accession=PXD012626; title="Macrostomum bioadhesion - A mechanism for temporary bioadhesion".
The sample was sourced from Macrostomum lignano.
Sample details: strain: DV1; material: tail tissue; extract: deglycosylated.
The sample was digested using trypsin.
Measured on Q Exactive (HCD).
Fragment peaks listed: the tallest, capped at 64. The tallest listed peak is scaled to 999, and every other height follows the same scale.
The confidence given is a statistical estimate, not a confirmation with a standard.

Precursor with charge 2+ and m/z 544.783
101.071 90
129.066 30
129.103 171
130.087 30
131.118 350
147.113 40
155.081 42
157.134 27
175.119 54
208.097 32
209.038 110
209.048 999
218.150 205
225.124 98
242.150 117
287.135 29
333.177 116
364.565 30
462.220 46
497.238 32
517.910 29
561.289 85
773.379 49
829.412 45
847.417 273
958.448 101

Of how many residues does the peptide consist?
10 amino acid residues.

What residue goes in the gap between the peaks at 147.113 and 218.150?
That is a gap of 71.037, so it matches alanine (A) (residue mass 71.037).

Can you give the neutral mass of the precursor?
1087.551 Da, where the mass equals 2 times (m/z − 1.00728).

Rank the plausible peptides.
LQGTQVEDAK (99%)

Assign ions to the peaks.
101.071 -> immonium Q | 129.103 -> y1-H2O | 130.087 -> y1-NH3 | 147.113 -> y1 | 218.150 -> y2 | 225.124 -> b2-NH3 | 242.150 -> b2 | 287.135 -> QGT internal | 333.177 -> y3 | 462.220 -> y4 | 561.289 -> y5 | 829.412 -> y8-H2O | 847.417 -> y8 | 958.448 -> y9-NH3

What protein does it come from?
Succinate--CoA ligase [ADP-forming] subunit beta, mitochondrial (BOX15_Mlig001210g1, A0A267GTX1), residues 393 to 402; number of other genes with the same peptide: 5.

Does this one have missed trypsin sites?
No.

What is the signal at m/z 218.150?
Peak m/z 218.150 -> y2: the last 2 residues (AK), charge 1+.